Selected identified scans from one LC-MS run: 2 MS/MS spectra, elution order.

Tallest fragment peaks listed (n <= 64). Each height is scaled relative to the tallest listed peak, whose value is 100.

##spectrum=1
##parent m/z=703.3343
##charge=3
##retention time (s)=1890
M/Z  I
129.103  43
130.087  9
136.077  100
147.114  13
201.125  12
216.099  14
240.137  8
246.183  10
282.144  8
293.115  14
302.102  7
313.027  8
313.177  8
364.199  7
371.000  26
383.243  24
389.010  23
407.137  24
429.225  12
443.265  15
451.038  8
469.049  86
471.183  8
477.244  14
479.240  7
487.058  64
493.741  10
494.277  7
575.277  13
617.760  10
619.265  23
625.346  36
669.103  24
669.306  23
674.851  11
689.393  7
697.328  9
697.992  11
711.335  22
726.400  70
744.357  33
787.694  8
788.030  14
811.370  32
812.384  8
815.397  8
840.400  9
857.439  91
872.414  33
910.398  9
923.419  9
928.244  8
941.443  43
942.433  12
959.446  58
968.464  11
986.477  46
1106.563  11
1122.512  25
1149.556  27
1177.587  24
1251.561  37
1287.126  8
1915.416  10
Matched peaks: 147.11 is y1 +K, 246.18 is y2 +V, 383.24 is y3 +H, 625.35 is y5 +NQ, 313.18 is y5^2, 726.40 is y6 +T, 857.44 is y7 +M, 429.23 is y7^2, 986.48 is y8 +E, 493.74 is y8^2, 1149.56 is y9 +Y, 575.28 is y9^2, 443.27 is b4, 744.36 is b7 +N(+0.98)GE, 815.40 is b8 +A, 872.41 is b9 +G, 959.45 is b10 +S, 1122.51 is b11 +Y, 1251.56 is b12 +E, 129.10 is y1-H2O, 130.09 is y1-NH3, 494.28 is y4-NH3, 840.40 is y7-NH3, 968.46 is y8-H2O, 941.44 is b10-H2O, 942.43 is b10-NH3, 697.33 is precursor-H2O^3, 216.10 is int. SQ, 293.12 is int. YE, 302.10 is int. N(+0.98)GE, 479.24 is int. NQHV, 136.08 is immonium Y
Peptide matches: {"KSQVN(+0.98)GEAGSYEMTNQHVK": "98%"}

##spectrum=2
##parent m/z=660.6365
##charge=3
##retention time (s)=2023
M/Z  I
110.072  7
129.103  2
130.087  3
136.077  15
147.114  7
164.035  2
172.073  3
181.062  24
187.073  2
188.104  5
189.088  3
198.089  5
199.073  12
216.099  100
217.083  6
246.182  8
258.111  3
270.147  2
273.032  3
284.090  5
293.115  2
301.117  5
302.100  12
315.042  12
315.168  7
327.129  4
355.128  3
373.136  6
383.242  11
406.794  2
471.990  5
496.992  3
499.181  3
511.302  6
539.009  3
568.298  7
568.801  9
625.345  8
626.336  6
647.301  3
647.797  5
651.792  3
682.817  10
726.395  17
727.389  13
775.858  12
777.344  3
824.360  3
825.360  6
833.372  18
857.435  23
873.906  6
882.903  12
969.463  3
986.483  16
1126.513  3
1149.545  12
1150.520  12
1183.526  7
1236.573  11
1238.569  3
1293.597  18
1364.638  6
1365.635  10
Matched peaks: 147.11 is y1 +K, 246.18 is y2 +V, 383.24 is y3 +H, 511.30 is y4 +Q, 625.35 is y5 +N, 726.40 is y6 +T, 857.44 is y7 +M, 986.48 is y8 +E, 1149.55 is y9 +Y, 1236.57 is y10 +S, 1293.60 is y11 +G, 647.30 is y11^2, 1364.64 is y12 +A, 682.82 is y12^2, 775.86 is y14^2 +GE, 833.37 is y15^2 +N(+0.98), 882.90 is y16^2 +V, 216.10 is b2 +SQ, 315.17 is b3 +V, 129.10 is y1-H2O, 130.09 is y1-NH3, 824.36 is y15-H2O^2, 198.09 is b2-H2O, 199.07 is b2-NH3, 188.10 is a2, 187.07 is int. GE, 258.11 is int. GEA, 284.09 is int. N(+0.98)GE-H2O, 293.12 is int. YE, 302.10 is int. N(+0.98)GE, 373.14 is int. N(+0.98)GEA, 110.07 is immonium H, 136.08 is immonium Y
Peptide matches: {"SQVN(+0.98)GEAGSYEMTNQHVK": "99%"}

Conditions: Sample source (organism): Homo sapiens. The protein sample was treated with trypsin for digestion. The data were collected using HCD fragmentation.